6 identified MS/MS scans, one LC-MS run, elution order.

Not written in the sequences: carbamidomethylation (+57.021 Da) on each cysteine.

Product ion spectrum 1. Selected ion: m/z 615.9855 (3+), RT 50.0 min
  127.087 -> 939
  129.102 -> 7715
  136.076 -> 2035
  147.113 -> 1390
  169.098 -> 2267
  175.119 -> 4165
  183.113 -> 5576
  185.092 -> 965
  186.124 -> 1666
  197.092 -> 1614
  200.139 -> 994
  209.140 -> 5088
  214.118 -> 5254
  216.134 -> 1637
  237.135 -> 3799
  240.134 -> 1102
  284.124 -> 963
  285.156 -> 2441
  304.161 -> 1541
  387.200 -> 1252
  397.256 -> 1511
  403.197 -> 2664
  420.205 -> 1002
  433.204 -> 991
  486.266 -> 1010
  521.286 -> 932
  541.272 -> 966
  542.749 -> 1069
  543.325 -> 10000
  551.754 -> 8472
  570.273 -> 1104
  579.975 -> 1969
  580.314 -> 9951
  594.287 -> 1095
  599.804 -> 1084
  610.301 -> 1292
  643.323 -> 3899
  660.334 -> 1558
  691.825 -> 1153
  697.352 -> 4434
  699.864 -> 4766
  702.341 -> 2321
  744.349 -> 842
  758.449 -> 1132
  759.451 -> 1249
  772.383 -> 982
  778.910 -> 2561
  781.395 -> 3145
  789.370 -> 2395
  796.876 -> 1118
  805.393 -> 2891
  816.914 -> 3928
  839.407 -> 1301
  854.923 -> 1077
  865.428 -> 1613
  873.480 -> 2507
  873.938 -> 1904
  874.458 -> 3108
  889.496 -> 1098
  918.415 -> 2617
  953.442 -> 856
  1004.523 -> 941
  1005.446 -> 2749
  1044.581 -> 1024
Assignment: VNAYLSGHDHNLQHLK - 99%
Precursor mass error: +3.5 ppm; Cleavages seen: 10 of 15; From protein: Tartrate-resistant acid phosphatase type 5 (NEMVEDRAFT_v1g235218, A7SBE6)
Ions assigned:
  127.087 -> 939 [none]
  129.102 -> 7715 [y1-H2O]
  136.076 -> 2035 [imm Y]
  147.113 -> 1390 [y1]
  169.098 -> 2267 [none]
  175.119 -> 4165 [none]
  183.113 -> 5576 [none]
  185.092 -> 965 [none]
  186.124 -> 1666 [a2]
  197.092 -> 1614 [b2-NH3]
  200.139 -> 994 [none]
  209.140 -> 5088 [none]
  214.118 -> 5254 [b2]
  216.134 -> 1637 [none]
  237.135 -> 3799 [none]
  240.134 -> 1102 [none]
  284.124 -> 963 [none]
  285.156 -> 2441 [b3]
  304.161 -> 1541 [none]
  387.200 -> 1252 [none]
  397.256 -> 1511 [y3]
  403.197 -> 2664 [none]
  420.205 -> 1002 [none]
  433.204 -> 991 [none]
  486.266 -> 1010 [none]
  521.286 -> 932 [none]
  541.272 -> 966 [none]
  542.749 -> 1069 [none]
  543.325 -> 10000 [none]
  551.754 -> 8472 [none]
  570.273 -> 1104 [none]
  579.975 -> 1969 [none]
  580.314 -> 9951 [none]
  594.287 -> 1095 [none]
  599.804 -> 1084 [y10²⁺]
  610.301 -> 1292 [precursor-NH3³⁺]
  643.323 -> 3899 [y11²⁺]
  660.334 -> 1558 [none]
  691.825 -> 1153 [none]
  697.352 -> 4434 [none]
  699.864 -> 4766 [y12²⁺]
  702.341 -> 2321 [none]
  744.349 -> 842 [none]
  758.449 -> 1132 [none]
  759.451 -> 1249 [none]
  772.383 -> 982 [y13-H2O²⁺]
  778.910 -> 2561 [none]
  781.395 -> 3145 [y13²⁺]
  789.370 -> 2395 [none]
  796.876 -> 1118 [none]
  805.393 -> 2891 [none]
  816.914 -> 3928 [y14²⁺]
  839.407 -> 1301 [none]
  854.923 -> 1077 [none]
  865.428 -> 1613 [y15-NH3²⁺]
  873.480 -> 2507 [none]
  873.938 -> 1904 [y15²⁺]
  874.458 -> 3108 [none]
  889.496 -> 1098 [y7]
  918.415 -> 2617 [none]
  953.442 -> 856 [none]
  1004.523 -> 941 [y8]
  1005.446 -> 2749 [none]
  1044.581 -> 1024 [none]

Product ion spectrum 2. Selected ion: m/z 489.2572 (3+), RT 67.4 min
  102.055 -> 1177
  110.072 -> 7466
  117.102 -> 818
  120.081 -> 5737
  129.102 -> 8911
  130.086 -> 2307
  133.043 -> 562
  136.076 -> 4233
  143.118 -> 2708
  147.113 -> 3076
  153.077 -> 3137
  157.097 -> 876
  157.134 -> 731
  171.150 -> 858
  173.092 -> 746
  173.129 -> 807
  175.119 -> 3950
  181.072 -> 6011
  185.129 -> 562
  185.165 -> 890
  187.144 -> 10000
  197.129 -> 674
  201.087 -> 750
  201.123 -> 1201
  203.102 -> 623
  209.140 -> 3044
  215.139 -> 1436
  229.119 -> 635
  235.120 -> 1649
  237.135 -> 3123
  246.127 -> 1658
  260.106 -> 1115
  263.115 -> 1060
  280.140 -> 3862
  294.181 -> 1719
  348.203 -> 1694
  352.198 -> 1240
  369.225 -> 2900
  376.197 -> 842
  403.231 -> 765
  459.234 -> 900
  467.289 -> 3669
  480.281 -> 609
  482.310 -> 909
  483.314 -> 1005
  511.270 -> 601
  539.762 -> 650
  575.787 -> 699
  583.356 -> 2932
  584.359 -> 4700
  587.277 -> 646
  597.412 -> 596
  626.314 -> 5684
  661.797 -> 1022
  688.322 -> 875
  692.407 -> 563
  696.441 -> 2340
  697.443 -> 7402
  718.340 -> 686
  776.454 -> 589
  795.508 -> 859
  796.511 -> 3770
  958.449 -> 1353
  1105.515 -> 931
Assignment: TLTEEEREALFK - 90%
Precursor mass error: +2.6 ppm; Cleavages seen: 5 of 11; From protein: Ribonuclease (NEMVEDRAFT_v1g210941, A7SEB2)
Ions assigned:
  102.055 -> 1177 [imm E]
  110.072 -> 7466 [none]
  117.102 -> 818 [none]
  120.081 -> 5737 [imm F]
  129.102 -> 8911 [y1-H2O]
  130.086 -> 2307 [y1-NH3]
  133.043 -> 562 [none]
  136.076 -> 4233 [none]
  143.118 -> 2708 [none]
  147.113 -> 3076 [y1]
  153.077 -> 3137 [none]
  157.097 -> 876 [none]
  157.134 -> 731 [none]
  171.150 -> 858 [none]
  173.092 -> 746 [none]
  173.129 -> 807 [none]
  175.119 -> 3950 [none]
  181.072 -> 6011 [none]
  185.129 -> 562 [none]
  185.165 -> 890 [none]
  187.144 -> 10000 [a2]
  197.129 -> 674 [b2-H2O]
  201.087 -> 750 [none]
  201.123 -> 1201 [none]
  203.102 -> 623 [none]
  209.140 -> 3044 [none]
  215.139 -> 1436 [b2]
  229.119 -> 635 [none]
  235.120 -> 1649 [none]
  237.135 -> 3123 [none]
  246.127 -> 1658 [none]
  260.106 -> 1115 [none]
  263.115 -> 1060 [none]
  280.140 -> 3862 [none]
  294.181 -> 1719 [y2]
  348.203 -> 1694 [none]
  352.198 -> 1240 [none]
  369.225 -> 2900 [none]
  376.197 -> 842 [none]
  403.231 -> 765 [none]
  459.234 -> 900 [none]
  467.289 -> 3669 [none]
  480.281 -> 609 [none]
  482.310 -> 909 [none]
  483.314 -> 1005 [none]
  511.270 -> 601 [y8²⁺]
  539.762 -> 650 [none]
  575.787 -> 699 [y9²⁺]
  583.356 -> 2932 [none]
  584.359 -> 4700 [none]
  587.277 -> 646 [none]
  597.412 -> 596 [none]
  626.314 -> 5684 [y10²⁺]
  661.797 -> 1022 [none]
  688.322 -> 875 [none]
  692.407 -> 563 [none]
  696.441 -> 2340 [none]
  697.443 -> 7402 [none]
  718.340 -> 686 [none]
  776.454 -> 589 [none]
  795.508 -> 859 [none]
  796.511 -> 3770 [none]
  958.449 -> 1353 [none]
  1105.515 -> 931 [none]

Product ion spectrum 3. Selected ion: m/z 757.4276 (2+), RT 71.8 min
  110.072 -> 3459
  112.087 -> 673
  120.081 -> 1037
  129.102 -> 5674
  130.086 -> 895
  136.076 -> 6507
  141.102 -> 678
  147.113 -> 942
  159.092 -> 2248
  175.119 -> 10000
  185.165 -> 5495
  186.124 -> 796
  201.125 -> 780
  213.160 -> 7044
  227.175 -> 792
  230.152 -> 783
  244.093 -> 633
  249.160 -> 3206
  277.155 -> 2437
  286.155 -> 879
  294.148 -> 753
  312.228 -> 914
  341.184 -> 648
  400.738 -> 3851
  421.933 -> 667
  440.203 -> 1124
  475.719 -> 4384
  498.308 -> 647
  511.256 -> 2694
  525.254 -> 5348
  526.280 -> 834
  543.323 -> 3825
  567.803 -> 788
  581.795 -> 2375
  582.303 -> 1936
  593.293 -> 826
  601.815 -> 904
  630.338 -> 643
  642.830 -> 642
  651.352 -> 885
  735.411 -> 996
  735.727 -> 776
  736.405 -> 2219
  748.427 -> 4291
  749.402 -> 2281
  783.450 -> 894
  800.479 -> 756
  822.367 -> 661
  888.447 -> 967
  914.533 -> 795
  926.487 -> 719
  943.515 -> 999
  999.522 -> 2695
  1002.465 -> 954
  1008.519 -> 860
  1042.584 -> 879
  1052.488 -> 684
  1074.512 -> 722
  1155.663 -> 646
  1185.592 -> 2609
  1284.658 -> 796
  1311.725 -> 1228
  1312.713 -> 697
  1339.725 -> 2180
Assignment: LVVWSETRPSALR - 98%
Precursor mass error: -0.4 ppm; Cleavages seen: 6 of 12
Ions assigned:
  110.072 -> 3459 [none]
  112.087 -> 673 [imm R-NH3]
  120.081 -> 1037 [none]
  129.102 -> 5674 [none]
  130.086 -> 895 [none]
  136.076 -> 6507 [none]
  141.102 -> 678 [none]
  147.113 -> 942 [none]
  159.092 -> 2248 [imm W]
  175.119 -> 10000 [y1]
  185.165 -> 5495 [a2]
  186.124 -> 796 [none]
  201.125 -> 780 [none]
  213.160 -> 7044 [b2]
  227.175 -> 792 [none]
  230.152 -> 783 [none]
  244.093 -> 633 [none]
  249.160 -> 3206 [none]
  277.155 -> 2437 [none]
  286.155 -> 879 [internal VW]
  294.148 -> 753 [none]
  312.228 -> 914 [b3]
  341.184 -> 648 [none]
  400.738 -> 3851 [y7²⁺]
  421.933 -> 667 [none]
  440.203 -> 1124 [none]
  475.719 -> 4384 [none]
  498.308 -> 647 [b4]
  511.256 -> 2694 [none]
  525.254 -> 5348 [none]
  526.280 -> 834 [b9-NH3²⁺]
  543.323 -> 3825 [y5]
  567.803 -> 788 [none]
  581.795 -> 2375 [none]
  582.303 -> 1936 [none]
  593.293 -> 826 [none]
  601.815 -> 904 [y10²⁺]
  630.338 -> 643 [none]
  642.830 -> 642 [y11-NH3²⁺]
  651.352 -> 885 [y11²⁺]
  735.411 -> 996 [none]
  735.727 -> 776 [none]
  736.405 -> 2219 [none]
  748.427 -> 4291 [precursor-H2O²⁺]
  749.402 -> 2281 [none]
  783.450 -> 894 [y7-NH3]
  800.479 -> 756 [y7]
  822.367 -> 661 [none]
  888.447 -> 967 [none]
  914.533 -> 795 [none]
  926.487 -> 719 [none]
  943.515 -> 999 [none]
  999.522 -> 2695 [y9-NH3]
  1002.465 -> 954 [none]
  1008.519 -> 860 [none]
  1042.584 -> 879 [none]
  1052.488 -> 684 [none]
  1074.512 -> 722 [none]
  1155.663 -> 646 [none]
  1185.592 -> 2609 [y10-NH3]
  1284.658 -> 796 [y11-NH3]
  1311.725 -> 1228 [none]
  1312.713 -> 697 [none]
  1339.725 -> 2180 [b12]

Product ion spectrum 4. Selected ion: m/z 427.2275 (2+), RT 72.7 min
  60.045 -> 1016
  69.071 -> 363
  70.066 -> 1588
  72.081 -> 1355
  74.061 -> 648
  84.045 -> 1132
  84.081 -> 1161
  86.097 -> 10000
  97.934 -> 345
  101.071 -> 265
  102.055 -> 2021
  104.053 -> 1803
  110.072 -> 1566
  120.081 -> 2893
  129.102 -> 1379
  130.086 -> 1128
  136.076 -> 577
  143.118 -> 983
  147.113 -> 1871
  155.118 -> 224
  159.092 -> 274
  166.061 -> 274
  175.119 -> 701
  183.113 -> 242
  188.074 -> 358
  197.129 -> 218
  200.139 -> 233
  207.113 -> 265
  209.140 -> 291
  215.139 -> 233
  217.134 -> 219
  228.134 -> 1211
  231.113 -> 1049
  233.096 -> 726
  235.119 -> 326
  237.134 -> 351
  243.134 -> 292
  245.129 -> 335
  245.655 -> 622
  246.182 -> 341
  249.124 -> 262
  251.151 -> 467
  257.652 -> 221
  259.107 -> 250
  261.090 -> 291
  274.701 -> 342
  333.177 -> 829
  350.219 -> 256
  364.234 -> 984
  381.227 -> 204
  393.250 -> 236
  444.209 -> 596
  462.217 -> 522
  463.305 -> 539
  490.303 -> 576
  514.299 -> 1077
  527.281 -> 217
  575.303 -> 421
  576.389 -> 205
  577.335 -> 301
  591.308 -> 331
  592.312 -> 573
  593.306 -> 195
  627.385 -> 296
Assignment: EFSPFVK - 99%
Precursor mass error: +2.7 ppm; Cleavages seen: 5 of 6; From protein: Glycine--tRNA ligase (NEMVEDRAFT_v1g162025, A7RRU7)
Ions assigned:
  60.045 -> 1016 [imm S]
  69.071 -> 363 [none]
  70.066 -> 1588 [imm P]
  72.081 -> 1355 [imm V]
  74.061 -> 648 [none]
  84.045 -> 1132 [imm E-H2O]
  84.081 -> 1161 [imm K-NH3]
  86.097 -> 10000 [none]
  97.934 -> 345 [none]
  101.071 -> 265 [none]
  102.055 -> 2021 [a1]
  104.053 -> 1803 [none]
  110.072 -> 1566 [none]
  120.081 -> 2893 [imm F]
  129.102 -> 1379 [y1-H2O]
  130.086 -> 1128 [y1-NH3]
  136.076 -> 577 [none]
  143.118 -> 983 [none]
  147.113 -> 1871 [y1]
  155.118 -> 224 [none]
  159.092 -> 274 [none]
  166.061 -> 274 [none]
  175.119 -> 701 [none]
  183.113 -> 242 [none]
  188.074 -> 358 [none]
  197.129 -> 218 [none]
  200.139 -> 233 [none]
  207.113 -> 265 [none]
  209.140 -> 291 [none]
  215.139 -> 233 [none]
  217.134 -> 219 [none]
  228.134 -> 1211 [none]
  231.113 -> 1049 [none]
  233.096 -> 726 [none]
  235.119 -> 326 [none]
  237.134 -> 351 [none]
  243.134 -> 292 [none]
  245.129 -> 335 [none]
  245.655 -> 622 [y4²⁺]
  246.182 -> 341 [y2]
  249.124 -> 262 [a2]
  251.151 -> 467 [none]
  257.652 -> 221 [none]
  259.107 -> 250 [b2-H2O]
  261.090 -> 291 [none]
  274.701 -> 342 [none]
  333.177 -> 829 [none]
  350.219 -> 256 [none]
  364.234 -> 984 [none]
  381.227 -> 204 [none]
  393.250 -> 236 [y3]
  444.209 -> 596 [none]
  462.217 -> 522 [none]
  463.305 -> 539 [none]
  490.303 -> 576 [y4]
  514.299 -> 1077 [none]
  527.281 -> 217 [none]
  575.303 -> 421 [none]
  576.389 -> 205 [none]
  577.335 -> 301 [y5]
  591.308 -> 331 [none]
  592.312 -> 573 [none]
  593.306 -> 195 [none]
  627.385 -> 296 [none]

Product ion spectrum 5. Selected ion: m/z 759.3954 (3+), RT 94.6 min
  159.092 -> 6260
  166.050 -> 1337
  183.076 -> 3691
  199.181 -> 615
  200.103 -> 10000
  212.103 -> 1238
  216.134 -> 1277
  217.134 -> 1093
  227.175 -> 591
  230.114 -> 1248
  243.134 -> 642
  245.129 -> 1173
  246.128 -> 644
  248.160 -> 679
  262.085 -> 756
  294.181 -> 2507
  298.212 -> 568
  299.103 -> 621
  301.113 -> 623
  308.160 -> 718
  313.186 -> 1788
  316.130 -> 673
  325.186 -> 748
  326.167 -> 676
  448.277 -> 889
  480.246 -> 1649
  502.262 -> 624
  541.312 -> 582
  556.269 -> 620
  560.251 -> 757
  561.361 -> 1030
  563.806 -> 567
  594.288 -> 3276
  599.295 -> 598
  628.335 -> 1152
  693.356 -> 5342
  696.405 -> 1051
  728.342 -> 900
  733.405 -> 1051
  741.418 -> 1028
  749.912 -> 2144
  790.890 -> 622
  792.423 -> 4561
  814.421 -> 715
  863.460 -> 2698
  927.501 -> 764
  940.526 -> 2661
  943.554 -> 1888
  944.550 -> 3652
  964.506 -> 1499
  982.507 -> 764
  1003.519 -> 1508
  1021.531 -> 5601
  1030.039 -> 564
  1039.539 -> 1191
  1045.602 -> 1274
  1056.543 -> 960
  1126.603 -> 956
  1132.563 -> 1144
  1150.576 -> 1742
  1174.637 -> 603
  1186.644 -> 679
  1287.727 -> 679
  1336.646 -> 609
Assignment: AQISKPAPFWEGTAVVNGEFK - 99%
Precursor mass error: +0.3 ppm; Cleavages seen: 13 of 20; From protein: thioredoxin-dependent peroxiredoxin (NEMVEDRAFT_v1g188090, A7SC77)
Ions assigned:
  159.092 -> 6260 [imm W]
  166.050 -> 1337 [none]
  183.076 -> 3691 [b2-NH3]
  199.181 -> 615 [none]
  200.103 -> 10000 [b2]
  212.103 -> 1238 [internal GTA-H2O]
  216.134 -> 1277 [internal SK]
  217.134 -> 1093 [internal PF-CO]
  227.175 -> 591 [none]
  230.114 -> 1248 [internal GTA]
  243.134 -> 642 [none]
  245.129 -> 1173 [internal PF]
  246.128 -> 644 [none]
  248.160 -> 679 [none]
  262.085 -> 756 [none]
  294.181 -> 2507 [y2]
  298.212 -> 568 [none]
  299.103 -> 621 [none]
  301.113 -> 623 [internal NGE]
  308.160 -> 718 [none]
  313.186 -> 1788 [b3]
  316.130 -> 673 [internal WE]
  325.186 -> 748 [none]
  326.167 -> 676 [none]
  448.277 -> 889 [none]
  480.246 -> 1649 [y4]
  502.262 -> 624 [y10-H2O²⁺]
  541.312 -> 582 [none]
  556.269 -> 620 [none]
  560.251 -> 757 [internal PFWE]
  561.361 -> 1030 [none]
  563.806 -> 567 [b10²⁺]
  594.288 -> 3276 [y5]
  599.295 -> 598 [internal PAPFW]
  628.335 -> 1152 [none]
  693.356 -> 5342 [y6]
  696.405 -> 1051 [b7]
  728.342 -> 900 [internal PAPFWE]
  733.405 -> 1051 [none]
  741.418 -> 1028 [none]
  749.912 -> 2144 [none]
  790.890 -> 622 [y14²⁺]
  792.423 -> 4561 [y7]
  814.421 -> 715 [none]
  863.460 -> 2698 [y8]
  927.501 -> 764 [none]
  940.526 -> 2661 [b9]
  943.554 -> 1888 [none]
  944.550 -> 3652 [none]
  964.506 -> 1499 [y9]
  982.507 -> 764 [y18²⁺]
  1003.519 -> 1508 [y10-H2O]
  1021.531 -> 5601 [y10]
  1030.039 -> 564 [y19-H2O²⁺]
  1039.539 -> 1191 [none]
  1045.602 -> 1274 [none]
  1056.543 -> 960 [none]
  1126.603 -> 956 [b10]
  1132.563 -> 1144 [y11-H2O]
  1150.576 -> 1742 [y11]
  1174.637 -> 603 [none]
  1186.644 -> 679 [none]
  1287.727 -> 679 [none]
  1336.646 -> 609 [y12]

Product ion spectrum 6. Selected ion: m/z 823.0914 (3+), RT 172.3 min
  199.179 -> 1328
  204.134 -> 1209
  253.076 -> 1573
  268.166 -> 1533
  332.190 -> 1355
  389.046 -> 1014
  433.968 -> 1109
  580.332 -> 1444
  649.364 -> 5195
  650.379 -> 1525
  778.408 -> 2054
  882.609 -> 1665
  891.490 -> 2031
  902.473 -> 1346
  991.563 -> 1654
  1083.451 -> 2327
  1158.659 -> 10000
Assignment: FLQECEFEIIPAVLEGFLQGK - 90%
Precursor mass error: +0.8 ppm; Cleavages seen: 7 of 20; From protein: Tim44-like domain-containing protein (NEMVEDRAFT_v1g41423, A7SUW6)
Ions assigned:
  199.179 -> 1328 [none]
  204.134 -> 1209 [y2]
  253.076 -> 1573 [none]
  268.166 -> 1533 [internal PAV]
  332.190 -> 1355 [y3]
  389.046 -> 1014 [none]
  433.968 -> 1109 [none]
  580.332 -> 1444 [none]
  649.364 -> 5195 [y6]
  650.379 -> 1525 [none]
  778.408 -> 2054 [y7]
  882.609 -> 1665 [none]
  891.490 -> 2031 [y8]
  902.473 -> 1346 [none]
  991.563 -> 1654 [none]
  1083.451 -> 2327 [b8]
  1158.659 -> 10000 [y11]

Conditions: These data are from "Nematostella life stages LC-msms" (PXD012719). Sample origin: Nematostella vectensis. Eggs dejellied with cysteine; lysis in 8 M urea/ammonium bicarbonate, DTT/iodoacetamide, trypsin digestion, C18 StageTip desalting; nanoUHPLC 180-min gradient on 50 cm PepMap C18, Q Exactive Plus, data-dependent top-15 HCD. Digestion was done with trypsin. The technique used to fragment the peptides was HCD.